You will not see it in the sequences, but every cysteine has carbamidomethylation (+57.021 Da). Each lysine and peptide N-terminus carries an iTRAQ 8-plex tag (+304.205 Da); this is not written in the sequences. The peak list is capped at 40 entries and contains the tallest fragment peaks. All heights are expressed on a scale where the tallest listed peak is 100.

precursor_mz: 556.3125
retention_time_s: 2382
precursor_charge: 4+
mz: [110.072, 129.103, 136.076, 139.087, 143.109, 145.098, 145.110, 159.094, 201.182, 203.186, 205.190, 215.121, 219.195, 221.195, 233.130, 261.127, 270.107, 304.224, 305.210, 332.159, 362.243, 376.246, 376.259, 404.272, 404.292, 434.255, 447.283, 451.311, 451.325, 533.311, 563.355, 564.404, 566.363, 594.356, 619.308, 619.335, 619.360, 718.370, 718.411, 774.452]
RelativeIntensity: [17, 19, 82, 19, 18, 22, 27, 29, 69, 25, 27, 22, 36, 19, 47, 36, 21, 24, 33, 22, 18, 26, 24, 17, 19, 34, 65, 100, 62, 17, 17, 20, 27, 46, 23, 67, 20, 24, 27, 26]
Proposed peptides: {"AAFPTPYAYAIETAK": 0.90}
Modified residues: only the fixed ones | Elemental formula: C91[13C]14H160N22[15N]2O28 | Calculated mass: 2221.2244 Da | Precursor mass error: -1.6 ppm | Source protein: Acetylserotonin O-methyltransferase like (ASMTL, A0ABI7VV43) | Organism: Felis catus
Explained peaks:
  451.311 y1
  136.076 imm(Y)
  447.283 b2
  594.356 b3
  566.363 a3
  376.246 b1
  774.452 b5-H2O
  332.159 PYA internal

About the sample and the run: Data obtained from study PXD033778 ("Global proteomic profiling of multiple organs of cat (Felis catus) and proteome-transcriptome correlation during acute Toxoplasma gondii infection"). The sample under study is from Felis catus. Recorded for this sample: time: 7 days post-infection. Proteins were proteolysed with trypsin. Source instrument: TripleTOF 5600.